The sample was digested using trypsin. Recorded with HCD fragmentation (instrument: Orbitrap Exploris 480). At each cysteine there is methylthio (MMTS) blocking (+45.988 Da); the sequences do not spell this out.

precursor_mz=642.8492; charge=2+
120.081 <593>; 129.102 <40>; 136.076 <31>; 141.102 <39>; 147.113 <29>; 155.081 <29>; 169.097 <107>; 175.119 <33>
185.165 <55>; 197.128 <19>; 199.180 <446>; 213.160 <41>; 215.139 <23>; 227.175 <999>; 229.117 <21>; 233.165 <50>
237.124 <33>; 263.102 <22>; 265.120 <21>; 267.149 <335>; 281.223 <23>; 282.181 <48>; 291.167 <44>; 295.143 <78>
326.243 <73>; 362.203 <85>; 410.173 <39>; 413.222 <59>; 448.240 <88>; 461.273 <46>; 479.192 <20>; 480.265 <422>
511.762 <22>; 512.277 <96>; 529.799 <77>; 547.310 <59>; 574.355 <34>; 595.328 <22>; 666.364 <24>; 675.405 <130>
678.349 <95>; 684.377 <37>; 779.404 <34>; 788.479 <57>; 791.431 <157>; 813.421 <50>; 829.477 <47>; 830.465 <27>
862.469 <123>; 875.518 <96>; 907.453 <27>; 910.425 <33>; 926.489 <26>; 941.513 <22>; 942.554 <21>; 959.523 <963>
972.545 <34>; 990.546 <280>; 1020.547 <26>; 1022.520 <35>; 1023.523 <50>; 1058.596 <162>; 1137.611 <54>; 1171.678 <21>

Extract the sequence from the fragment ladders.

The precursor at m/z 642.8492 with charge 2+ has a neutral mass of 1283.684 Da.

Stepping through the y ions from the C-terminus, beginning from water plus a proton (19.018):
y1 147.113: +128.095 = K
y3 291.167: +144.054 = possibly G + S
y4 362.203: +71.036 = A
y5 461.273: +99.070 = V
y6 574.355: +113.082 = L/I
y7 675.405: +101.050 = T
y8 788.479: +113.074 = L/I
y9 875.518: +87.039 = S
y10 990.546: +115.028 = D
y11 1137.611: +147.065 = F
MH+ exceeds the last y ion by 147.08, corresponding to F

Here is the b series, read from the N-terminus and starting from a proton (1.007):
b2 295.143: +294.136 = perhaps F + F
b3 410.173: +115.030 = D

That gives FFDSLTLVA[gap 144.054]K; these steps do not settle the rest. L stands for leucine or isoleucine, which have the same mass.

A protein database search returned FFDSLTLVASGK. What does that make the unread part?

Gap 144.054 -> SG (144.053)
Its calculated mass is 1283.676 Da, and the precursor gives 1283.684.

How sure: 99%
Fragment assignments:
120.081: imm(F)
129.102: y1-H2O
147.113: y1
267.149: a2
291.167: y3
295.143: b2
362.203: y4
410.173: b3
461.273: y5
479.192: b4-H2O
574.355: y6
675.405: y7
788.479: y8
875.518: y9
972.545: y10-H2O
990.546: y10
1137.611: y11